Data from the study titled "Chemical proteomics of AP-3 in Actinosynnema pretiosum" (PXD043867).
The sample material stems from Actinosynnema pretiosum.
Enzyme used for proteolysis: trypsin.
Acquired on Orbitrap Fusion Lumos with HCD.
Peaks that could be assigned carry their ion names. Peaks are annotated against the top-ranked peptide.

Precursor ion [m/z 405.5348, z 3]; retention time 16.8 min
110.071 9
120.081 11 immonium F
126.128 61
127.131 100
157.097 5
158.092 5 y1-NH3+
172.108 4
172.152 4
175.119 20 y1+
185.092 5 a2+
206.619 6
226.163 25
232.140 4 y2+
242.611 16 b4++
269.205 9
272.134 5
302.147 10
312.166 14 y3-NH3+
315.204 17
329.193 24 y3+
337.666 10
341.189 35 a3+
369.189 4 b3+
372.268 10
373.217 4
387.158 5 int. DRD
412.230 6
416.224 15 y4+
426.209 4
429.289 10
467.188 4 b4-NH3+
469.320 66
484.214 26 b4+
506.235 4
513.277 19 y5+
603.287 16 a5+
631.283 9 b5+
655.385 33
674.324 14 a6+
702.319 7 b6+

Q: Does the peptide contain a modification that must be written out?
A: No, nothing to report.

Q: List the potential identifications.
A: PDRDFAPSPGR
Conf.: firm, 99%
Alternatives: none

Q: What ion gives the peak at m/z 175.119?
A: The peak at m/z 175.119 is y1+: the last residue (R), charge 1+.

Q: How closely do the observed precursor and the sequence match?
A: The calculated m/z equals 405.5353; accordingly, the error equals -1.2 ppm.

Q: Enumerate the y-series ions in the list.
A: y1, y2, y3, y4 and y5.

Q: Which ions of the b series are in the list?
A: b3, b4, b5 and b6.